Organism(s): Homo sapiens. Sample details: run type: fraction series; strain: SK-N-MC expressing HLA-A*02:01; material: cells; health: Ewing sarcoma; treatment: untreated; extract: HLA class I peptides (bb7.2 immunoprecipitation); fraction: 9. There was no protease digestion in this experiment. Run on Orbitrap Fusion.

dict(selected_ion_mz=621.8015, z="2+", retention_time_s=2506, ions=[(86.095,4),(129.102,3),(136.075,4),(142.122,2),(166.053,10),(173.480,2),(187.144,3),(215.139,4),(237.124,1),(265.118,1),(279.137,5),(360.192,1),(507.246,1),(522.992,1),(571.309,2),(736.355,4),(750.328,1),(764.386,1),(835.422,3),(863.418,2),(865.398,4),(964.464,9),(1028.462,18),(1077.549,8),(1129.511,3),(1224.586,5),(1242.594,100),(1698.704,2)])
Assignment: LTYEKEAELM[Oxidation] - almost certain, 99%
PTMs: oxidation on M10 | Formula: C54H87N11O20S | Error: +2.8 ppm | Cleavages seen: 8 of 9 | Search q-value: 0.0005 | Protein's organism: Homo sapiens | Stretches of unproven order: K5-E6
Ions assigned: 86.095 (Imm-L/I); 136.075 (Imm-Y); 166.053 (y1); 187.144 (a2); 215.139 (b2); 237.124 (internal TY-28); 265.118 (internal TY); 279.137 (y2); 360.192 (b3-18); 507.246 (b4); 736.355 (y6); 764.386 (b6); 835.422 (b7); 865.398 (y7); 964.464 (b8); 1028.462 (y8); 1077.549 (b9); 1129.511 (y9); 1242.594 (p)